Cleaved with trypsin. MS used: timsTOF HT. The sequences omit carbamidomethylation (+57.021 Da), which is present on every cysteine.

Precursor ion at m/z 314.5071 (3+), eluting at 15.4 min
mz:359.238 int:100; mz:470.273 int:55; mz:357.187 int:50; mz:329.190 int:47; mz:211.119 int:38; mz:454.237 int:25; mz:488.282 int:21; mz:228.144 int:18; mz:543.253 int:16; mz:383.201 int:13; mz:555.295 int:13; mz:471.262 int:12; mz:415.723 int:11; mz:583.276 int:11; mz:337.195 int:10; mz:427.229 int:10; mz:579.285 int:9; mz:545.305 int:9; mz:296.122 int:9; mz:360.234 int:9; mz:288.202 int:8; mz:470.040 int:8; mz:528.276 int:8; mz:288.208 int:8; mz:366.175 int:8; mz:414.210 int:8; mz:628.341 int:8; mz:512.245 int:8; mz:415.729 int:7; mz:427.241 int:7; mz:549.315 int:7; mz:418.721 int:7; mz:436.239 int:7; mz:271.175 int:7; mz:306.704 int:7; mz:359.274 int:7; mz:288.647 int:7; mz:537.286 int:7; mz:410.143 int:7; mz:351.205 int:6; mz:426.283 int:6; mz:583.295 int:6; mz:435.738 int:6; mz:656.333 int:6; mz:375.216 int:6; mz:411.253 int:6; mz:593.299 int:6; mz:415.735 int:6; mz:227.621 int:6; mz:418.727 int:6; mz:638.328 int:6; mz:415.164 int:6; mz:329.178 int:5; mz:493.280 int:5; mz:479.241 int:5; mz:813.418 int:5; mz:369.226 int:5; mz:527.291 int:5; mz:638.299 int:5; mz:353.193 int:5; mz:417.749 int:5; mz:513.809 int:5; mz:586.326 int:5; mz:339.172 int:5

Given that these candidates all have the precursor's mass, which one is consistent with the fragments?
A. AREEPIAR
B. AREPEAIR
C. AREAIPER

B: AREPEAIR. Totals of matched b and y ions: 5 for A, 9 for B and 3 for C.

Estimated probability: 99%
Fragment ions: 288.202 -> y(2) | 359.238 -> y(3) | 488.282 -> y(4) | 435.738 -> y(7)²⁺ | 228.144 -> b(2) | 357.187 -> b(3) | 454.237 -> b(4) | 227.621 -> b(4)²⁺ | 583.276 -> b(5) | 271.175 -> y(2)-NH3 | 470.273 -> y(4)-H2O | 471.262 -> y(4)-NH3 | 427.229 -> y(7)-NH3²⁺ | 211.119 -> b(2)-NH3 | 339.172 -> b(3)-H2O | 329.190 -> a(3) | 383.201 -> internal REP | 512.245 -> internal REPE